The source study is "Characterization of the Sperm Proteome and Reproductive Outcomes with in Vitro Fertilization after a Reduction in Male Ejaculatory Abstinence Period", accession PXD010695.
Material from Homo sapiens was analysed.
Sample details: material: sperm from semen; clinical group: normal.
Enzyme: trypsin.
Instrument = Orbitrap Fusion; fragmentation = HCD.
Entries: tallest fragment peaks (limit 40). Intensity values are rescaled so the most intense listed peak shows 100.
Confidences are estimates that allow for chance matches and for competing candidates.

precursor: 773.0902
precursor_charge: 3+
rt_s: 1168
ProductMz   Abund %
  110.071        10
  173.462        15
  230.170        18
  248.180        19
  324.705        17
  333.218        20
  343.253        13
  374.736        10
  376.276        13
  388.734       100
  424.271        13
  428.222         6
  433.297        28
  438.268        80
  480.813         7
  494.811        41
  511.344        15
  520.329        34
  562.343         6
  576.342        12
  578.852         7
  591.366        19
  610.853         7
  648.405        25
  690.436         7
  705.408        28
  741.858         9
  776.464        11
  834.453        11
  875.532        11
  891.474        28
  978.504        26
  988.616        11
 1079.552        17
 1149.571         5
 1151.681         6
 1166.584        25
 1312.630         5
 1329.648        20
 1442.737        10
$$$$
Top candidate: [+229.1629]-IPAHQVLYSTSGENASGK[+229.1629]
Chance of being right: 99%
Runners-up: none close
Modifications: a TMT 6/10/11-plex tag on the N-terminus and a TMT 6/10/11-plex tag on K18 | Precursor mass error: +0.4 ppm | Explained intensity: 84% | Bonds covered: 16 of 17 | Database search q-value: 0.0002 | Protein match: Myoferlin (MYOF, Q9NZM1) | Species: Homo sapiens
Fragment annotation:
110.071 → imm(H)
230.170 → cleaved tag
324.705 → b4^2
343.253 → b1
376.276 → y1
388.734 → b5^2
433.297 → y2
438.268 → b6^2
494.811 → b7^2
511.344 → b3
520.329 → y3
576.342 → b8^2
591.366 → y4
610.853 → b9-H2O^2
648.405 → b4
705.408 → y5
776.464 → b5
834.453 → y6
875.532 → b6
891.474 → y7
978.504 → y8
988.616 → b7
1079.552 → y9
1151.681 → b8
1166.584 → y10
1312.630 → y11-NH3
1329.648 → y11
1442.737 → y12